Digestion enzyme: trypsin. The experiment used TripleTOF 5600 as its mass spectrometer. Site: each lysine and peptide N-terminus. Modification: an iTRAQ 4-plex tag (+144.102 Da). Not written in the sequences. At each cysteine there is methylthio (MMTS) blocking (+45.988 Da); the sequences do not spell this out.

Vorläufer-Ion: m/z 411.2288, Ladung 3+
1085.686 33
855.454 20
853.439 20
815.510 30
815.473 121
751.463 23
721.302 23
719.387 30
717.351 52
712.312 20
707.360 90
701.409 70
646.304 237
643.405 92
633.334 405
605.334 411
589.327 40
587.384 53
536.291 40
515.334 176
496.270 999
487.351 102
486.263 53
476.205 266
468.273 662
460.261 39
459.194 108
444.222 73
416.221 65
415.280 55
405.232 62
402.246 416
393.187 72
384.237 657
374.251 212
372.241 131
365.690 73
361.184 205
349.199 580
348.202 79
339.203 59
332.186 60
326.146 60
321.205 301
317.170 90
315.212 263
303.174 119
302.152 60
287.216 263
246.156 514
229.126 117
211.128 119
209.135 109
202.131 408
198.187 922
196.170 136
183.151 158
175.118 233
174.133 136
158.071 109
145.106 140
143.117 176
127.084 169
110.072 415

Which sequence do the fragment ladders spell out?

Precursor neutral mass is 1230.665 Da (m/z 411.2288, charge state 3+).

Stepping through the y ions from the C-terminus, beginning from water plus a proton (19.018):
y1 175.118: +156.100 = R
y2 246.156: +71.038 = A
y3 361.184: +115.028 = D
y4 476.205: +115.021 = D
y6 646.304: +170.099 = possibly A + V, or G + L/I (order not shown)
y7 717.351: +71.047 = A
Taking the last y ion from MH+ leaves 514.32 = a stretch of undetermined residues

b series read N-terminus first; origin at a proton (1.007):
b1 202.131: +201.124 = G with the terminal +144.10
b2 315.212: +113.081 = L/I
b3 402.246: +87.034 = S
b4 515.334: +113.088 = L/I

Combined: GLSLA{170.099}DDAR. These steps give only the mass of each gap. Leu and Ile weigh the same, so both are written L.

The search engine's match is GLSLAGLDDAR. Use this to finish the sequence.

GL accounts for the 170.099 gap (calc. 170.106).
Peptide mass: 1230.669 Da (calculated).

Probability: 99%
Fragment assignments: 175.12 [y1 +R], 246.16 [y2 +A], 361.18 [y3 +D], 476.21 [y4 +D], 646.30 [y6 +GL], 717.35 [y7 +A], 202.13 [b1 +G], 315.21 [b2 +L], 402.25 [b3 +S], 515.33 [b4 +L], 229.13 [y2-NH3], 384.24 [b3-H2O], 174.13 [a1], 287.22 [a2], 374.25 [a3], 405.23 [precursor-H2O³⁺]